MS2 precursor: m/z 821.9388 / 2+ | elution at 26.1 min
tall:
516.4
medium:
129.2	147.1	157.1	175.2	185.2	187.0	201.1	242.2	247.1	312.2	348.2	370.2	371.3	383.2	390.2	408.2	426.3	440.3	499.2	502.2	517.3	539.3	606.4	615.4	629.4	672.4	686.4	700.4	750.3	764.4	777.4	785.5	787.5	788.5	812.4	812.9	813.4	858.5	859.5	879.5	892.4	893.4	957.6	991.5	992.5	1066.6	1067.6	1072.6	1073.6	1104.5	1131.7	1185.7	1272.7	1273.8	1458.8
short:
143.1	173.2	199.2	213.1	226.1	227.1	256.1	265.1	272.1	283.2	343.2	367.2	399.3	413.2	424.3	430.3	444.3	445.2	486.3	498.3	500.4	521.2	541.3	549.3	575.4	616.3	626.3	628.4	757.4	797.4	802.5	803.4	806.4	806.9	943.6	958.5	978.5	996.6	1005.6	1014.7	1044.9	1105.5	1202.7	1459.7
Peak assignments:
147.1 → y1
348.2 → y3
516.4 → y5
629.4 → y6
700.4 → y7
787.5 → y8
858.5 → y9
957.6 → y10
1072.6 → y11
1185.7 → y12
1272.7 → y13
1458.8 → y15
185.2 → b2
242.2 → b3
371.3 → b4
686.4 → b7
785.5 → b8
943.6 → b10
1014.7 → b11
129.2 → y1-H2O
498.3 → y5-H2O
499.2 → y5-NH3
440.3 → b5-H2O
996.6 → b11-H2O
157.1 → a2
343.2 → a4
430.3 → a5
757.4 → a8
812.9 → parent-H2O 2+
517.3 → y5 M+1
788.5 → y8 M+1
859.5 → y9 M+1
958.5 → y10 M+1
1073.6 → y11 M+1
1273.8 → y13 M+1
1459.7 → y15 M+1
Match: AIGESLDVASAIPANSK
Assignment confidence: confident, 99%
Modifications: none; Share of listed intensity explained: 50%; Cleavages seen: 13 of 16; Organism: Nitrosopumilus maritimus; Precursor neutral mass: 1641.863 Da; Residues the ladder does not order: A1-I2, P13-A14, N15-S16

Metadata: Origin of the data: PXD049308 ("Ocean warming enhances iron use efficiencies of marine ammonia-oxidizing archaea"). The sample derives from Nitrosopumilus maritimus SCM1. Conditions of this sample: strain: SCM1; material: whole cells; medium: trace metal clean medium with 1 mM ammonia. The sample was digested using trypsin. MS used: Orbitrap Fusion. Fragment m/z values are accurate only to about 0.5.